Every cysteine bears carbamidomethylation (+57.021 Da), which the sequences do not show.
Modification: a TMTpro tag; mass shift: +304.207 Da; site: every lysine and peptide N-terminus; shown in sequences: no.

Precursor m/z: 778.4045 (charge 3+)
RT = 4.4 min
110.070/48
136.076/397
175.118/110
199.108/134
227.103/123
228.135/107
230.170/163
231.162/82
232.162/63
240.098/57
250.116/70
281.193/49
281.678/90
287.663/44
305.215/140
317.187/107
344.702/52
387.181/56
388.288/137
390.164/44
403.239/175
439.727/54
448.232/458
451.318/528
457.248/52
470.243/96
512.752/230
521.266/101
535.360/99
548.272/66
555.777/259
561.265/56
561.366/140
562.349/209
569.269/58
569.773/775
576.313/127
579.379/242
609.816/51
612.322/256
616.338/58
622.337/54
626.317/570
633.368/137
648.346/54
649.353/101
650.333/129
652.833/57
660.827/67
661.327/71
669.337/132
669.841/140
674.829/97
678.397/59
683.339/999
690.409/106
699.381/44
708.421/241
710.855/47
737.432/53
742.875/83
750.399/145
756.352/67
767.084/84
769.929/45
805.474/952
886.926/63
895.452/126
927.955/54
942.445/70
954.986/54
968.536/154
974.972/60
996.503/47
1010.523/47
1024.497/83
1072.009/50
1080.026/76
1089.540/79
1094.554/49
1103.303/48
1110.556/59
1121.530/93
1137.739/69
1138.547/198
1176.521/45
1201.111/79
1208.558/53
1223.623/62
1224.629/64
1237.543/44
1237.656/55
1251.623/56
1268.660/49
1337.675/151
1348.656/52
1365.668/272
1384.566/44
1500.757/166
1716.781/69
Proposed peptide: RGDFDENLNYPEQK
Confidence in the match: 99%
Modified residues: only the fixed ones; Formula: C90[13C]14H159N23[15N]4O33; Mass error: -1.2 ppm; Backbone bonds with an ion: 11 of 13; Protein match: Vacuolar protein sorting-associated protein 29 (VPS29, Q9UBQ0); Residues: 60-73; Neutral mass: 2332.192 Da
Fragment annotation: 136.076 = Imm-Y; 199.108 = int PE-28; 227.103 = int PE; 228.135 = int NL; 231.162 = b1^2+; 281.678 = y2-17^2+; 305.215 = intact tag; 317.187 = b3^2+; 390.164 = int YPE; 403.239 = y4^2+; 439.727 = b5-17^2+; 448.232 = b5^2+; 451.318 = y1; 512.752 = b6^2+; 561.265 = b7-17^2+; 561.366 = y2-18; 562.349 = y2-17; 569.773 = b7^2+; 579.379 = y2; 616.338 = b3-17; 626.317 = b8^2+; 633.368 = b3; 674.829 = b9-17^2+; 683.339 = b9^2+; 690.409 = y3-18; 708.421 = y3; 756.352 = b10-17^2+; 805.474 = y4; 895.452 = b5; 927.955 = y13-18^2+; 968.536 = y5; 996.503 = a6; 1024.497 = b6; 1121.530 = b7-17; 1138.547 = b7; 1223.623 = a8; 1224.629 = a8 13C; 1251.623 = b8; 1337.675 = a9; 1348.656 = b9-17; 1365.668 = b9

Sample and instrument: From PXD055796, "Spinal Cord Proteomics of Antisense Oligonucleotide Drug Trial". The biological source of the sample is Homo sapiens. Sample conditions: run type: fraction series; material: spinal cord tissue; extract: high-pH reversed-phase peptide fraction; fraction: 54. Peptides were produced with trypsin as the protease. Instrument and fragmentation method: Orbitrap Astral, HCD.